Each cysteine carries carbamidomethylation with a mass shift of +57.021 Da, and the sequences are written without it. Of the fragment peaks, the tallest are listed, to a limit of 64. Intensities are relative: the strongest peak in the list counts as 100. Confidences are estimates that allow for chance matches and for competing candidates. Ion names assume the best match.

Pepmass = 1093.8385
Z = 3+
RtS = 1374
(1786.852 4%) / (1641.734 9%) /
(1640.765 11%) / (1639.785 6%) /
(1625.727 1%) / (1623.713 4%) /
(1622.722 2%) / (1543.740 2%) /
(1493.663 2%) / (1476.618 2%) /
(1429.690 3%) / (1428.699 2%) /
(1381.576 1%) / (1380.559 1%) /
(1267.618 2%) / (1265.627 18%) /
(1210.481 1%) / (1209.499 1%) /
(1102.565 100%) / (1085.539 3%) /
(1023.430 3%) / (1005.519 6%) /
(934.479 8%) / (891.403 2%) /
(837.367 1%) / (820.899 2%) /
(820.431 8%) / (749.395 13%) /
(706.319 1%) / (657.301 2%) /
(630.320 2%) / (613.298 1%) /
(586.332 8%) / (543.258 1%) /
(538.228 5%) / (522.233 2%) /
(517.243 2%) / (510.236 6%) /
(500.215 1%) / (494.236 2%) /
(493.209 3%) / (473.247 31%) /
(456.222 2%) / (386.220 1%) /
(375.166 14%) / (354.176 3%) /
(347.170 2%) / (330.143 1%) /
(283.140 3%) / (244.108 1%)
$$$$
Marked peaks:
  473.25 y5
  586.33 y6 +L
  749.40 y7 +Y
  820.43 y8 +A
  934.48 y9 +N
  1005.52 y10 +A
  1102.57 y11 +P
  1265.63 y12 +Y
  1428.70 y13 +Y
  1639.79 y15 +PN
  1786.85 y16 +F
  543.26 b5
  706.32 b6 +Y
  837.37 b7 +M
  1023.43 b9 +GE
  1209.50 b10 +W
  1380.56 b12 +NG
  1493.66 b13 +L
  456.22 y5-NH3
  1085.54 y11-NH3
  1476.62 b13-NH3
  1622.72 b14-H2O
  1623.71 b14-NH3
  244.11 int GW
  283.14 int PAN
  354.18 int PANA
  375.17 int PNY
  517.24 int PANAY
  522.23 int FPNY
  538.23 int PNYY
Sequence: GLGWEYMGEWNGLFPNYYPANAYLPGGSR (weak, 50%); alternatively GIGWEYMGEWNGLFPNYYPANAYLPGGSR (weak, 50%)
Precursor neutral mass: 3278.494 Da

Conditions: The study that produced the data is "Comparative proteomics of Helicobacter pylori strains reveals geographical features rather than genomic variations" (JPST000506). Proteins were digested with trypsin.